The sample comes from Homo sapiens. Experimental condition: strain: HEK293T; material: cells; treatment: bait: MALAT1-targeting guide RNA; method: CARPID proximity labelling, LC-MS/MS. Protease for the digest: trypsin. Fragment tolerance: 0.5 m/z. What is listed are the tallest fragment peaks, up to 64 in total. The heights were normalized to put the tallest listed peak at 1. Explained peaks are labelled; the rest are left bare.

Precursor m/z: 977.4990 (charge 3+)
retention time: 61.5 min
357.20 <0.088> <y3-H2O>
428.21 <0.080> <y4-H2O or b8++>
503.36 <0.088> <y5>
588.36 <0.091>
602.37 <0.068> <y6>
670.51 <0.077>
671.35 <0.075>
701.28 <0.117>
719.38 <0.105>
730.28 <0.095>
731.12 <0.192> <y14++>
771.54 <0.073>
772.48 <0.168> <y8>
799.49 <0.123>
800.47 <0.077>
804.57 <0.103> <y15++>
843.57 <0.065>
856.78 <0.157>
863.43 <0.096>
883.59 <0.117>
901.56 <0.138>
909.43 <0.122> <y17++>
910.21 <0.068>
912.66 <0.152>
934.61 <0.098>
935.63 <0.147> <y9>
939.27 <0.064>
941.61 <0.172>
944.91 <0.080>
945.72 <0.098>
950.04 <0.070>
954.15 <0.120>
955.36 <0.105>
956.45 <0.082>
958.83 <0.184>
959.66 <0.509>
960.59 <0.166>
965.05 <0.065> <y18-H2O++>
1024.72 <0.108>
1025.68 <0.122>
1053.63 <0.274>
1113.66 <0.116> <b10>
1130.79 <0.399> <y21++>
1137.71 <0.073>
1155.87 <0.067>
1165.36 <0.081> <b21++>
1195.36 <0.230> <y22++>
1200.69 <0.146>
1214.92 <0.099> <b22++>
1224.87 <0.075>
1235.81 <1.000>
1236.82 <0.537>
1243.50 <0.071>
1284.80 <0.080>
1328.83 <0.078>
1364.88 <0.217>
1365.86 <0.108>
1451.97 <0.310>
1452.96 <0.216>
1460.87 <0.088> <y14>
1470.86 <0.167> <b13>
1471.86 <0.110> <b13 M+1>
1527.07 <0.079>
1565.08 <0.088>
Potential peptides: {"LDVTIEPSEEPLFPADELYGIVGAN(+0.98)LK": "80%"}